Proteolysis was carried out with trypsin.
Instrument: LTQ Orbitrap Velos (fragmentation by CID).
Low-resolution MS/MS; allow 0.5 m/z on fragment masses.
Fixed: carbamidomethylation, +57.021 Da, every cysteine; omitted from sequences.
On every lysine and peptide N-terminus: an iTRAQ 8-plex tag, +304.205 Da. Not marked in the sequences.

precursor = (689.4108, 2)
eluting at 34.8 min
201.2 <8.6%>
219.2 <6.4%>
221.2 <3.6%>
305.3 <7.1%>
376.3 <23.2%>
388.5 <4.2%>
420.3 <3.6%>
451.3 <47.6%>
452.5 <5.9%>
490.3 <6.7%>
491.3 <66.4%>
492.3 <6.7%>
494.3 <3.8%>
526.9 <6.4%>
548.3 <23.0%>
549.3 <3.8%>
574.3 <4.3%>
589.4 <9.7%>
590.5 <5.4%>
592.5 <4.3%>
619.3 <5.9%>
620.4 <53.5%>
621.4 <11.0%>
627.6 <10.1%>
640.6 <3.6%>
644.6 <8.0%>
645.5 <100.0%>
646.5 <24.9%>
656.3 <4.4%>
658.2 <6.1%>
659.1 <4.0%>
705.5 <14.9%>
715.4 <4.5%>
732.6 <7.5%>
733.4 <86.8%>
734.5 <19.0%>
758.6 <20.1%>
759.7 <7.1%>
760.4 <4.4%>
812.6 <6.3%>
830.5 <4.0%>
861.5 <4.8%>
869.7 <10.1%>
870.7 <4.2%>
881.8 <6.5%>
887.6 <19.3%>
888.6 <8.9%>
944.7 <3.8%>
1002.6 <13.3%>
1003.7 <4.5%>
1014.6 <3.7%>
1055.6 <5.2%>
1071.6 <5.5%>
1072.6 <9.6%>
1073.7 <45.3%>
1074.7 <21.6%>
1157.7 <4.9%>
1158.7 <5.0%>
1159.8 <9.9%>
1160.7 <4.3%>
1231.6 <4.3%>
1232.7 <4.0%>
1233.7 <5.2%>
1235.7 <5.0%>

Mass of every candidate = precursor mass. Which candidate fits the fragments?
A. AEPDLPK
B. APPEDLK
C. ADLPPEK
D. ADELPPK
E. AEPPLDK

Option D: ADELPPK. How many b and y ions does each candidate match? 6 for A, 3 for B, 5 for C, 11 for D and 5 for E.

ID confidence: firm, 99%
Assignments:
376.3,b1
451.3,y1
452.5,y1 isotope
491.3,b2
492.3,b2 isotope
548.3,y2
549.3,y2 isotope
592.5,a3
620.4,b3
621.4,b3 isotope
627.6,y3-18
645.5,y3
646.5,y3 isotope
705.5,a4
715.4,b4-18
733.4,b4
734.5,b4 isotope
758.6,y4
759.7,y4 isotope
812.6,b5-18
830.5,b5
887.6,y5
888.6,y5 isotope
1002.6,y6
1003.7,y6 isotope